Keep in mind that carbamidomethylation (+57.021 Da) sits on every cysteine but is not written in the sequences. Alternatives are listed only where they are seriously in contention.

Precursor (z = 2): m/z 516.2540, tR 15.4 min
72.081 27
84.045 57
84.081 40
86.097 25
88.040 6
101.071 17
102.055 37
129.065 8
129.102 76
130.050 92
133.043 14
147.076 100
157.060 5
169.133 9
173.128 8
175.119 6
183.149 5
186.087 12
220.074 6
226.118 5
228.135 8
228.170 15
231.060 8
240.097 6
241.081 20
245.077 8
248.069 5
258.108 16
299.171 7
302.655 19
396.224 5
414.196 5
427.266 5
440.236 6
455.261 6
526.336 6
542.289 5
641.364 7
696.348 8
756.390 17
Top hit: VKANLDDEQ [0.99]
Modified residues: none | Theoretical neutral mass: 1030.4931 Da | Share of listed intensity explained: 72% | Cleavages seen: 5 of 8 | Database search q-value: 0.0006 | Protein match: Rab GDP dissociation inhibitor (EmuJ_000767200, A0A068YD19) | Location: 439-447 | Organism: Echinococcus multilocularis | Measured neutral mass: 1030.493 Da
Assigned peaks: immonium V = 72.081, immonium E-H2O = 84.045, immonium K-NH3 = 84.081, immonium L/I = 86.097, immonium D = 88.040, immonium Q = 101.071, immonium E = 102.055, y1-H2O = 129.065, y1-NH3 = 130.050, y1 = 147.076, int. AN = 186.087, int. NL = 228.135, b2 = 228.170, int. DD = 231.060, int. DE = 245.077, y2-H2O = 258.108, int. ANL = 299.171, b4-NH3 = 396.224, int. ANLD = 414.196, int. KANL = 427.266, b5 = 526.336, b6 = 641.364, b7 = 756.390

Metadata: Biological source: Echinococcus multilocularis. Recorded for this sample: material: metacestode vesicle tissue; method: nanoLC C18, Q Exactive, data-dependent label-free. Protease: trypsin. Fragmentation technique: HCD.